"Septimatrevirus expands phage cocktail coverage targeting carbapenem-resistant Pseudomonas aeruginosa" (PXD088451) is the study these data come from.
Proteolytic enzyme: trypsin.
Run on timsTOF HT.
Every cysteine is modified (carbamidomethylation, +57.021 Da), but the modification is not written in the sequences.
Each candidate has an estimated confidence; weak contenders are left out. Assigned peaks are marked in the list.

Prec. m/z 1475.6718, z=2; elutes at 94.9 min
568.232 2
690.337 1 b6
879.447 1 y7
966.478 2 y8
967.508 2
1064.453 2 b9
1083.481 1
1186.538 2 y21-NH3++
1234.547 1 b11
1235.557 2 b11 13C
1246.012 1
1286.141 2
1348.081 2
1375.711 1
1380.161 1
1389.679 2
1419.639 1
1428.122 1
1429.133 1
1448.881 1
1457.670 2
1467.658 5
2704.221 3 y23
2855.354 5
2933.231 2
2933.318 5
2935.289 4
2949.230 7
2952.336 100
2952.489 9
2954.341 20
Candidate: FVEWGANEMGLNFICDTSYNDQVLK (confidence 0.90)
Modified residues: only the fixed ones | Theoretical neutral mass: 2949.3313 Da | Observed mass: 2949.329 Da | Order not fixed by the main ion series: F1-V2, E3-A6, N7-M9, G10-L11, N12-T17, Y19-K25